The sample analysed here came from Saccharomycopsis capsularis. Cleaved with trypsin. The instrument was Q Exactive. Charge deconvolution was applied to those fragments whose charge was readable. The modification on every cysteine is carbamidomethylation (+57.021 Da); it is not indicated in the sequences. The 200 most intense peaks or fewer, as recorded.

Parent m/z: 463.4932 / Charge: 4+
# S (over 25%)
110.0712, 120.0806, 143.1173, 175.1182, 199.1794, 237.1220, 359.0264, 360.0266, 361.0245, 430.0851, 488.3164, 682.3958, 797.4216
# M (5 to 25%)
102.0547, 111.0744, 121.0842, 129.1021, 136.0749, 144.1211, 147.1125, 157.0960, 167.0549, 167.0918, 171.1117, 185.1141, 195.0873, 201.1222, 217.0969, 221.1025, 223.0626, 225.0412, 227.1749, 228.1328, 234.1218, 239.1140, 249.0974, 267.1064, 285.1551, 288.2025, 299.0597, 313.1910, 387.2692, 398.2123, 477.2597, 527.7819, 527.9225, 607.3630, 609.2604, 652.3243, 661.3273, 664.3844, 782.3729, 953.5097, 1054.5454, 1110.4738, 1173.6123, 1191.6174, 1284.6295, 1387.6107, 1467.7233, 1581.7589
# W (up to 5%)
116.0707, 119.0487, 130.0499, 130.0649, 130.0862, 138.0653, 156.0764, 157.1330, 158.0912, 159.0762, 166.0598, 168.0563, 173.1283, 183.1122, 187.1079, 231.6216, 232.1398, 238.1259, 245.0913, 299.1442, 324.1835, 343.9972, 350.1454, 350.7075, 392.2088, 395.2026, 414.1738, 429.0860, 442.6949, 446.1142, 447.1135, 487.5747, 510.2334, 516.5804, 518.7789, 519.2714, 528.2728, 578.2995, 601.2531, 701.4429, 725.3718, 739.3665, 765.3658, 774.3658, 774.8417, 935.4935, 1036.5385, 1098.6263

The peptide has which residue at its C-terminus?
That is arginine (R).

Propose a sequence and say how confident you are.
VGINFEHTGVDGHTVLR (almost certain)

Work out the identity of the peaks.
| m/z | ion |
|---|---|
| 102.0547 | imm(E) |
| 110.0712 | imm(H) |
| 111.0744 | imm(H) 13C |
| 120.0806 | imm(F) |
| 121.0842 | imm(F) 13C |
| 129.1021 | a2 |
| 143.1173 | internal GI-CO |
| 144.1211 | internal GI-CO 13C |
| 157.0960 | b2 |
| 158.0912 | y1-NH3 |
| 159.0762 | internal TG |
| 167.0918 | internal GH-CO |
| 171.1117 | internal GI |
| 173.1283 | internal TV-CO |
| 175.1182 | y1 |
| 183.1122 | internal TV-H2O |
| 195.0873 | internal GH |
| 201.1222 | internal TV |
| 221.1025 | internal HT-H2O |
| 228.1328 | internal IN |
| 239.1140 | internal HT |
| 249.0974 | internal EH-H2O |
| 267.1064 | internal EH |
| 285.1551 | internal GIN |
| 288.2025 | y2 |
| 313.1910 | y5++ |
| 387.2692 | y3 |
| 395.2026 | internal HTGV |
| 414.1738 | internal FEH |
| 477.2597 | y9++ |
| 488.3164 | y4 |
| 518.7789 | y10-H2O++ |
| 519.2714 | y10-NH3++ |
| 527.7819 | y10++ |
| 527.9225 | y14+++ |
| 607.3630 | y5-H2O |
| 652.3243 | y12-NH3++ |
| 664.3844 | y6-H2O |
| 682.3958 | y6 |
| 782.3729 | b15++ |
| 797.4216 | y7 |
| 935.4935 | y9-H2O |
| 953.5097 | y9 |
| 1036.5385 | y10-H2O |
| 1173.6123 | y11-H2O |
| 1191.6174 | y11 |
| 1467.7233 | y13 |
| 1581.7589 | y14 |

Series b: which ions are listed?
b2 and b15.

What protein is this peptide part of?
Carnitine O-acetyltransferase (DASC09_018930, A0AAV5QIH0, Saccharomycopsis crataegensis), residues 313 to 329.